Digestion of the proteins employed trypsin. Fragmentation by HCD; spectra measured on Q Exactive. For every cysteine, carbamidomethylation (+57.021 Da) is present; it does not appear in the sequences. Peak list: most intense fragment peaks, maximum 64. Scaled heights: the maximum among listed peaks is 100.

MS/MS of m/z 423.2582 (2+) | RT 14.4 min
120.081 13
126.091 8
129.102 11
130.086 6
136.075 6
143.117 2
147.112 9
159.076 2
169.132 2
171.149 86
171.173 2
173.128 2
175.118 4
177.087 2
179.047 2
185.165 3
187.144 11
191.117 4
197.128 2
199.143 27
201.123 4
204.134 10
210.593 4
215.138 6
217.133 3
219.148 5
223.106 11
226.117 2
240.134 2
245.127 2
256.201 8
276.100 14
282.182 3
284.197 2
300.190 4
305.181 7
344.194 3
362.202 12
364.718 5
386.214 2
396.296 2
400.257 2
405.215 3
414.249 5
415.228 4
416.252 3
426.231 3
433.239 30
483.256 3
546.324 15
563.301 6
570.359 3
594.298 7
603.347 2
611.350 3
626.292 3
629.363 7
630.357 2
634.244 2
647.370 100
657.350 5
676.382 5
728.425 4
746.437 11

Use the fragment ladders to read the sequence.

Charge 2+ and m/z 423.2582 put the neutral mass of the precursor at 844.502 Da.

y series, C-terminal end first, starting from the mass of water plus a proton (19.018):
y1 147.112: +128.094 = K
y2 204.134: +57.022 = G
y3 305.181: +101.047 = T
y4 362.202: +57.021 = G
y5 433.239: +71.037 = A
y6 546.324: +113.085 = L/I
y7 647.370: +101.046 = T
y8 746.437: +99.067 = V
Going from the last y ion to the whole peptide (MH+): 99.07 = V

b series | from N-terminus | start H+ (1.007):
b2 199.143: +198.136 = perhaps V + V
b3 300.190: +101.047 = T

Matched peptide: VVTLAGTGK. Calculated mass: 844.502 Da. Caveat: nothing in these steps tells L from I.

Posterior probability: 99%
Fragment annotation:
129.10 y1-H2O
130.09 y1-NH3
147.11 y1
159.08 internal GT
171.15 a2
173.13 internal VT-CO
187.14 internal TL-CO
197.13 internal TL-H2O
199.14 b2
201.12 internal VT
204.13 y2
215.14 internal TL
282.18 b3-H2O
300.19 b3
305.18 y3
344.19 y4-H2O
362.20 y4
364.72 y8-H2O++
414.25 parent-H2O++
415.23 y5-H2O
433.24 y5
546.32 y6
629.36 y7-H2O
647.37 y7
728.43 y8-H2O
746.44 y8